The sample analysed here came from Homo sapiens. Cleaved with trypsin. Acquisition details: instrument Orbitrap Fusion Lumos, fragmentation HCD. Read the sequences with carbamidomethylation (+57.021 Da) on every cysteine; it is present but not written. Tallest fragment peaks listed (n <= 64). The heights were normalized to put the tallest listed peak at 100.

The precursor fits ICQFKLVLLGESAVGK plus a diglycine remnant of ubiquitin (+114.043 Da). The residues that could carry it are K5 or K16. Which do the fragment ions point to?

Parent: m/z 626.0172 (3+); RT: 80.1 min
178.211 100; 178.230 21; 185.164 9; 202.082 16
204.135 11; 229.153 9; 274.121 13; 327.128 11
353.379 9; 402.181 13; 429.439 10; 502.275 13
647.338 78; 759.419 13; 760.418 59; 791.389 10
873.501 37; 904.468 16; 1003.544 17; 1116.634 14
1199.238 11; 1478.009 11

ion(s): y7+ at 647.338, y8+ at 760.418 and y9+ at 873.501 | fits: K5 | does not fit: K16. The site turns out to be K5: ICQFK(gg)LVLLGESAVGK.

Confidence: 0.99
Ions assigned: y2+ at 204.135; y7+ at 647.338; y8+ at 760.418; y9+ at 873.501; b2+ at 274.121; b3+ at 402.181; b5+ at 791.389; b6+ at 904.468; b7+ at 1003.544; b7++ at 502.275; b8+ at 1116.634